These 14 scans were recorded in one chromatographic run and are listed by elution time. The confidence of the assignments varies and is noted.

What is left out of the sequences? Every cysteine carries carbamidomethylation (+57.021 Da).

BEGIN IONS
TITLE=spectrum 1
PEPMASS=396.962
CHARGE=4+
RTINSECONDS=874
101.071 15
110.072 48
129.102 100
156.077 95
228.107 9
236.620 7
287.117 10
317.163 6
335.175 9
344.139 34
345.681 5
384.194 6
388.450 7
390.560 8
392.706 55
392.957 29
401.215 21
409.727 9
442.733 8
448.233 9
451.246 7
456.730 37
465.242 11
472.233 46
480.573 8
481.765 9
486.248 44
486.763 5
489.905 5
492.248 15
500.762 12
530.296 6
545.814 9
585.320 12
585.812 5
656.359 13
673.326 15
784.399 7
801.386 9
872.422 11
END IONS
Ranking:
* KNTRETAQAIKGMH [0.99]
Marked peaks: 101.071 [Imm-Q]; 110.072 [Imm-H]; 156.077 [y1]; 228.107 [y4-NH3++]; 236.620 [y4++]; 287.117 [y2]; 317.163 [internal KGM]; 344.139 [y3]; 384.194 [y7-NH3++]; 392.706 [y7++]; 401.215 [b7++]; 448.233 [y12+++]; 456.730 [b8-NH3++]; 465.242 [b8++]; 472.233 [y4]; 486.248 [y13+++]; 492.248 [b9-NH3++]; 500.762 [b9++]; 585.320 [y5]; 656.359 [y6]

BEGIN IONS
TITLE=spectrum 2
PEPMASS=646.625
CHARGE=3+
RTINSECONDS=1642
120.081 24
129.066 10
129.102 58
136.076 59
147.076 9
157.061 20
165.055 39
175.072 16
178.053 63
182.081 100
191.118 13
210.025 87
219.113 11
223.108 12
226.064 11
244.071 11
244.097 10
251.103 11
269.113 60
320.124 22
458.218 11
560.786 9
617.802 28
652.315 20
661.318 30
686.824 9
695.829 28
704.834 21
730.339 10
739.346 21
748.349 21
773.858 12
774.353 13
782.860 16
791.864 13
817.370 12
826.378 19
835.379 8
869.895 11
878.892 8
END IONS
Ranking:
* FAKPRN[+0.9840]QGGYGGSSSSSSY [0.75]
* FAKPRNQ[+0.9840]GGYGGSSSSSSY [0.15]
Positional isomers that this scan does not fully resolve.
Marked peaks for the first candidate: 120.081 [Imm-F]; 136.076 [Imm-Y]; 147.076 [internal SS-CO]; 157.061 [internal SS-H2O]; 175.072 [internal SS]; 182.081 [y1]; 191.118 [a2]; 219.113 [b2]; 251.103 [y2-H2O]; 269.113 [y2]; 560.786 [b10++]; 617.802 [b12++]; 652.315 [b13-H2O++]; 661.318 [b13++]; 695.829 [b14-H2O++]; 704.834 [b14++]; 739.346 [b15-H2O++]; 748.349 [b15++]; 782.860 [b16-H2O++]; 791.864 [b16++]; 826.378 [b17-H2O++]; 835.379 [b17++]; 869.895 [b18-H2O++]; 878.892 [b18++]

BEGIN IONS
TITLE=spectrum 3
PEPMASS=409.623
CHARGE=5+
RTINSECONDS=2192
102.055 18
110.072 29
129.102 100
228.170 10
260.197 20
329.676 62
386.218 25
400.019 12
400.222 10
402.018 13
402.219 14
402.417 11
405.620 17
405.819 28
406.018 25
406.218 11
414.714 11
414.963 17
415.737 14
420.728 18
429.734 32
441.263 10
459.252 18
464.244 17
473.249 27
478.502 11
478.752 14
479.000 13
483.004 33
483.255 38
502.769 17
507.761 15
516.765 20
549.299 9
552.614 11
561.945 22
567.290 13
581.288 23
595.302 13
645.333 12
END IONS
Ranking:
* VRMRDLSSSEKQEHVKL as its M+2 isotope [0.99]
Marked peaks: 102.055 [Imm-E]; 110.072 [Imm-H]; 228.170 [internal VK]; 260.197 [y2]; 329.676 [b5++]; 386.218 [b6++]; 405.620 [prec-H2O^5]; 405.819 [prec-NH3^5]; 406.018 [prec-NH3^5 M+1]; 406.218 [prec-NH3^5 M+2]; 420.728 [b7-H2O++]; 429.734 [b7++]; 441.263 [y7++]; 464.244 [b8-H2O++]; 473.249 [b8++]; 507.761 [b9-H2O++]; 516.765 [b9++]; 549.299 [y9++]; 561.945 [b14+++]; 581.288 [b10++]; 645.333 [b11++]

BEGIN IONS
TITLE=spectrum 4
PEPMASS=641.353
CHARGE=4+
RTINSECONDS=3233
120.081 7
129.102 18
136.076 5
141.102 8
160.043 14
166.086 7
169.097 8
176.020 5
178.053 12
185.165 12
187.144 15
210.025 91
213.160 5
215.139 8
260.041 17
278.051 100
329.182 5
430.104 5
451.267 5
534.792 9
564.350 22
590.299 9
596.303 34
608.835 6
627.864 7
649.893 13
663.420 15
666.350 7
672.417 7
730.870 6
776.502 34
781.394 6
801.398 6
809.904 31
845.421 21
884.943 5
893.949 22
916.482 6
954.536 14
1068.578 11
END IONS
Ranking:
* VLGPKPALPAGTEDTAKEDAANRKL [0.90]
Marked peaks: 185.165 [a2]; 213.160 [b2]; 329.182 [internal AKE]; 596.303 [y17+++]; 608.835 [y11++]; 663.420 [b7]; 666.350 [y12++]; 672.417 [y6]; 730.870 [y13++]; 776.502 [b8]; 781.394 [y14++]; 801.398 [y15-NH3++]; 809.904 [y15++]; 845.421 [y16++]; 884.943 [y17-H2O++]; 893.949 [y17++]; 916.482 [y8]

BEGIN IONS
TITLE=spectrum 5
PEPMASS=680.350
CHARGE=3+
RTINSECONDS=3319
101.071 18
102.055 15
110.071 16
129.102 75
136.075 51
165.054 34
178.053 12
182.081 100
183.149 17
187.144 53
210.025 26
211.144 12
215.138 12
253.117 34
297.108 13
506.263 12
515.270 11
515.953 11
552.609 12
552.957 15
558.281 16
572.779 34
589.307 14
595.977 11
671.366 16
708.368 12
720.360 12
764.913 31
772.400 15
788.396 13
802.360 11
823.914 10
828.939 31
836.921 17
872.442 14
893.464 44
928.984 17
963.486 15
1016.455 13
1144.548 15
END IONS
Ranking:
* LPSQVIDHGRVPTQQEAY as its M+1 isotope [0.90]
Marked peaks: 101.071 [Imm-Q]; 102.055 [Imm-E]; 110.071 [Imm-H]; 136.075 [Imm-Y]; 182.081 [y1]; 183.149 [a2]; 211.144 [b2]; 253.117 [y2]; 764.913 [b14++]; 828.939 [b15++]; 893.464 [b16++]; 928.984 [b17++]

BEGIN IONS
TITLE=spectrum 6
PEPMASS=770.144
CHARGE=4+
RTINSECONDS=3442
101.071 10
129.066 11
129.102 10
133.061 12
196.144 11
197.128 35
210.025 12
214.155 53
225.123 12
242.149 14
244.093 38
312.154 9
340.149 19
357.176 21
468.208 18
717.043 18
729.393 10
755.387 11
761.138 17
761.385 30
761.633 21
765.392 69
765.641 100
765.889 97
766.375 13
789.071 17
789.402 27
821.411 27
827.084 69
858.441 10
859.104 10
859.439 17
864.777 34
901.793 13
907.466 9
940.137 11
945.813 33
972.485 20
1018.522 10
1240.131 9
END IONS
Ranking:
* QIDQINTDLNLERSHAQKNENARQQL as its M+1 isotope [0.90]
Marked peaks: 101.071 [a1]; 214.155 [a2]; 225.123 [b2-NH3]; 242.149 [b2]; 244.093 [internal DQ]; 340.149 [b3-NH3]; 357.176 [b3]; 468.208 [b4-NH3]; 717.043 [y18+++]; 729.393 [y6]; 755.387 [y19+++]; 765.392 [prec-H2O++++]; 765.641 [prec-NH3++++]; 765.889 [prec-NH3++++ M+1]; 789.071 [y20+++]; 789.402 [y20+++ M+1]; 821.411 [b21+++]; 827.084 [y21+++]; 858.441 [y7]; 859.439 [y7 M+1]; 864.777 [y22+++]; 907.466 [y23+++]; 945.813 [y24+++]; 972.485 [y8]; 1018.522 [y17++]; 1240.131 [y21++]

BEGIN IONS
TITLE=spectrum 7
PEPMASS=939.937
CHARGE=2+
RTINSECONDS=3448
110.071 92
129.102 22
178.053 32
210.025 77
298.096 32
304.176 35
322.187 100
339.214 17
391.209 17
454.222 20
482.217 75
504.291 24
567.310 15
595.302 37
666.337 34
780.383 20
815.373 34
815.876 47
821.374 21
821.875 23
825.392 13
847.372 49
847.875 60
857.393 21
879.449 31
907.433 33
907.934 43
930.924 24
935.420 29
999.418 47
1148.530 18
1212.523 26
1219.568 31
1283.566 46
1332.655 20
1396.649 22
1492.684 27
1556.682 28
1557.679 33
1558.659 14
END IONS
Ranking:
* ALHCIANVGSREM[+15.9949]GEAF as its M+1 isotope [0.99]
Marked peaks: 110.071 [Imm-H]; 298.096 [internal HC]; 304.176 [b3-H2O]; 322.187 [b3]; 454.222 [a4]; 482.217 [b4]; 567.310 [a5]; 595.302 [b5]; 666.337 [b6]; 780.383 [b7]; 815.373 [y15-CH4SO++]; 815.876 [y15-CH4SO++ M+1]; 821.374 [b15++]; 821.875 [b15++ M+1]; 847.372 [y15++]; 847.875 [y15++ M+1]; 879.449 [b8]; 907.433 [prec-CH4SO++]; 907.934 [prec-CH4SO++ M+1]; 930.924 [prec-NH3++]; 935.420 [y9-CH4SO]; 999.418 [y9]; 1148.530 [y11-CH4SO]; 1212.523 [y11]; 1219.568 [y12-CH4SO]; 1283.566 [y12]; 1332.655 [y13-CH4SO]; 1396.649 [y13]; 1492.684 [y14-CH4SO]; 1556.682 [y14]; 1557.679 [y14 M+1]

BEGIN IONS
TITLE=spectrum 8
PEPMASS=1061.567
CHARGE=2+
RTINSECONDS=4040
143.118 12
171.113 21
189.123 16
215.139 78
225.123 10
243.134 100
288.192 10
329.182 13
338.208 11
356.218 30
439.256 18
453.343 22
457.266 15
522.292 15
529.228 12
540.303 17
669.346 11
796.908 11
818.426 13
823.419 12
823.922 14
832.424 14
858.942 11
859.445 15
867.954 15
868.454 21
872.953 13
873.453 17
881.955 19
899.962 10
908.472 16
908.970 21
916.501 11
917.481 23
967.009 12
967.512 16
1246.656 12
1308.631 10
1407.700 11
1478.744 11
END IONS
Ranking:
* EIITTEKTSKDTSASAVAVGL as its M+1 isotope [0.99]
Marked peaks: 171.113 [y2-H2O]; 189.123 [y2]; 215.139 [a2]; 225.123 [b2-H2O]; 243.134 [b2]; 288.192 [y3]; 329.182 [internal ASAV]; 338.208 [b3-H2O]; 356.218 [b3]; 439.256 [b4-H2O]; 457.266 [b4]; 540.303 [b5-H2O]; 669.346 [b6-H2O]; 796.908 [b15++]; 823.419 [b16-H2O++]; 823.922 [b16-H2O++ M+1]; 832.424 [b16++]; 872.953 [b17-H2O++]; 873.453 [b17-H2O++ M+1]; 881.955 [b17++]; 908.472 [b18-H2O++]; 908.970 [b18-NH3++]; 916.501 [b8]; 917.481 [b18++]; 967.009 [b19++]; 967.512 [b19++ M+1]; 1246.656 [b11]

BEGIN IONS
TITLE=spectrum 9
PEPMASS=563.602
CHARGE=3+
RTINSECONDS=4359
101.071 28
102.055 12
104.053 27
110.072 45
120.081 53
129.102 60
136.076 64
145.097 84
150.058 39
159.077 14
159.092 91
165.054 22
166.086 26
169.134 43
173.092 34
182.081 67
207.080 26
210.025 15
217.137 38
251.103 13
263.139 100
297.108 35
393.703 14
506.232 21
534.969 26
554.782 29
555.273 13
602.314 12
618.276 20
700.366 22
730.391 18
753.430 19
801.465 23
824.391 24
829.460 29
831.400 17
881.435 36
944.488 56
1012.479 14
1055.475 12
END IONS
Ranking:
* TAWPDHGVPEHPTPF as its M+1 isotope [0.85]
* other [0.15]
Marked peaks: 102.055 [Imm-E]; 110.072 [Imm-H]; 120.081 [Imm-F]; 145.097 [a2]; 159.092 [Imm-W]; 166.086 [y1]; 173.092 [b2]; 263.139 [y2]; 506.232 [internal PDHGV]; 824.391 [y7]

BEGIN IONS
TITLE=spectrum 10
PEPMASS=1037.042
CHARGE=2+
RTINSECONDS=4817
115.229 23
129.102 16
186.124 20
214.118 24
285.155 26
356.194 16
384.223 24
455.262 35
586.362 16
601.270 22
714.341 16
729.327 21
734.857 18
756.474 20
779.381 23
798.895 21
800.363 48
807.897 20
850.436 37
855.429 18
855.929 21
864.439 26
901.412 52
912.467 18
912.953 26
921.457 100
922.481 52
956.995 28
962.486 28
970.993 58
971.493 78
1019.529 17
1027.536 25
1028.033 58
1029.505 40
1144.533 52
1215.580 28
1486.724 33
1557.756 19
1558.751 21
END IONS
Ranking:
* NDSQRQATKDAGTIAGLNVL as its M+1 isotope [0.99]
Marked peaks: 186.124 [internal NV-CO]; 214.118 [internal NV]; 285.155 [internal GLN]; 356.194 [internal AGLN]; 384.223 [internal GLNV]; 586.362 [y6]; 601.270 [b5]; 729.327 [b6]; 734.857 [b14-H2O++]; 779.381 [b15++]; 798.895 [b16-H2O++]; 800.363 [b7]; 807.897 [b16++]; 855.429 [b17-H2O++]; 855.929 [b17-NH3++]; 864.439 [b17++]; 901.412 [b8]; 912.953 [b18-NH3++]; 921.457 [b18++]; 962.486 [b19-NH3++]; 970.993 [b19++]; 971.493 [b19++ M+1]; 1027.536 [prec-H2O++]; 1028.033 [prec-NH3++]; 1029.505 [b9]; 1144.533 [b10]; 1215.580 [b11]; 1486.724 [b14]; 1557.756 [b15]; 1558.751 [b15 M+1]

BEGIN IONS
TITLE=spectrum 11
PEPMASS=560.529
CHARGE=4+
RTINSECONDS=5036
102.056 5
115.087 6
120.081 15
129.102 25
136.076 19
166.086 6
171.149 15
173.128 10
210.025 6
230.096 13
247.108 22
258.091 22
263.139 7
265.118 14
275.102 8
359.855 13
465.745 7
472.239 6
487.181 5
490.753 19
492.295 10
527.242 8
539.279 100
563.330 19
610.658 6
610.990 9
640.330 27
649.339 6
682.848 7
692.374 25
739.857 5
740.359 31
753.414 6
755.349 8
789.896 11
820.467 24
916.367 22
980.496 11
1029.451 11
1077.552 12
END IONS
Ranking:
* EYDPAKDDLIPCKEAGIRF as its M+2 isotope [0.90]
Marked peaks: 102.056 [a1]; 120.081 [Imm-F]; 136.076 [Imm-Y]; 166.086 [y1]; 230.096 [internal PC-CO]; 258.091 [internal PC]; 265.118 [a2]; 275.102 [b2-H2O]; 359.855 [y9+++]; 472.239 [internal KDDL]; 487.181 [b4-H2O]; 490.753 [y8++]; 492.295 [y4]; 539.279 [y9++]; 563.330 [y5]; 610.658 [y16+++]; 610.990 [y16+++ M+1]; 640.330 [internal PAKDDL]; 692.374 [y6]; 820.467 [y7]; 916.367 [b8-H2O]; 980.496 [y8]; 1029.451 [b9-H2O]; 1077.552 [y9]

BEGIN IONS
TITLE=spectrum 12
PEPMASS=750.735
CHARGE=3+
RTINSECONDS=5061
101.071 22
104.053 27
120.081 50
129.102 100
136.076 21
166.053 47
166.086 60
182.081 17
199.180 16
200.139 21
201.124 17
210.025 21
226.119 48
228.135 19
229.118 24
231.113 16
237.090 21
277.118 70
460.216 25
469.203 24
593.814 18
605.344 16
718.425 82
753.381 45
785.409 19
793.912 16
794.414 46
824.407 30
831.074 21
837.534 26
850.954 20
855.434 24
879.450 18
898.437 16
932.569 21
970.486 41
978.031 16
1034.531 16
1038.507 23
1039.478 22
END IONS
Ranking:
* AKNKYIPQQDALEDKIVEF as its M+1 isotope [0.90]
Marked peaks: 101.071 [Imm-Q]; 120.081 [Imm-F]; 136.076 [Imm-Y]; 166.086 [y1]; 200.139 [b2]; 277.118 [y2-H2O]; 469.203 [internal PQQD]; 593.814 [b10++]; 605.344 [b5]; 718.425 [b6]; 879.450 [y7]; 978.031 [b17++]

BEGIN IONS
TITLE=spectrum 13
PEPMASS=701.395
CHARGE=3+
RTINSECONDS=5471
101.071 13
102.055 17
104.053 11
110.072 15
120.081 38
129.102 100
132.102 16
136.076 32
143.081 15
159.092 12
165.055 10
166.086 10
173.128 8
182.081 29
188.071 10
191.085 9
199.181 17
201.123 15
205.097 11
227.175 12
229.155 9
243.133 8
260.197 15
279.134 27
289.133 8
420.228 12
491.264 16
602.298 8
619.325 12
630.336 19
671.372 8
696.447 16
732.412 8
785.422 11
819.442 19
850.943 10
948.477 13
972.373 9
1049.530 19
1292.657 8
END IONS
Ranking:
* LLKVNQIGSVTESLQACKL as its M+1 isotope [0.65]
* LLKVNQIGSVTESIQACKL as its M+1 isotope [0.35]
Leucine and isoleucine cannot be told apart here.
Marked peaks for the first candidate: 101.071 [Imm-Q]; 102.055 [Imm-E]; 132.102 [y1]; 199.181 [a2]; 227.175 [b2]; 260.197 [y2]; 420.228 [y3]; 491.264 [y4]; 602.298 [y5-NH3]; 619.325 [y5]; 696.447 [b6]; 732.412 [y6]; 819.442 [y7]; 948.477 [y8]; 1049.530 [y9]; 1292.657 [y12]

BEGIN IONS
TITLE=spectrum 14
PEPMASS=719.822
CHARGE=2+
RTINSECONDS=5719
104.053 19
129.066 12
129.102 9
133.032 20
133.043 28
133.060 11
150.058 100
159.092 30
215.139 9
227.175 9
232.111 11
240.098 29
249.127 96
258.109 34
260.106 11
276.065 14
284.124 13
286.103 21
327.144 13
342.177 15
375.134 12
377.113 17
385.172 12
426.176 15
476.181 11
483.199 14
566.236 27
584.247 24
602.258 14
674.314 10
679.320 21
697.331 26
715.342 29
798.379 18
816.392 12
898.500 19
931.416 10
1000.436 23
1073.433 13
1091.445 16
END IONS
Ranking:
* EQWGTLTDCVVM [0.99]
Marked peaks: 104.053 [Imm-M]; 133.043 [Imm-C(cam)]; 150.058 [y1]; 159.092 [Imm-W]; 215.139 [internal TL]; 232.111 [internal CV-CO]; 240.098 [b2-H2O]; 249.127 [y2]; 258.109 [b2]; 260.106 [internal CV]; 276.065 [internal DC]; 375.134 [internal DCV]; 377.113 [internal TDC]; 426.176 [b3-H2O]; 476.181 [internal TDCV]; 483.199 [b4-H2O]; 584.247 [b5-H2O]; 602.258 [b5]; 697.331 [b6-H2O]; 715.342 [b6]; 798.379 [b7-H2O]; 816.392 [b7]; 931.416 [b8]; 1073.433 [b9-H2O]; 1091.445 [b9]

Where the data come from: The specimen is from Homo sapiens. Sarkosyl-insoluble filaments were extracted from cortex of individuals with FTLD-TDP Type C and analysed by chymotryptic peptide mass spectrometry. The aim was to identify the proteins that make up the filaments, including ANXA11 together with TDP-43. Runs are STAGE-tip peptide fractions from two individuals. Experimental condition: material: prefrontal cortex, sarkosyl-insoluble filament extract; clinical group: FTLD-TDP type C; extract: sarkosyl-insoluble, chymotrypsin digest; fraction: 3. Proteins were subjected to digestion with chymotrypsin. The instrument in this experiment was Q Exactive Plus; ions were fragmented by HCD.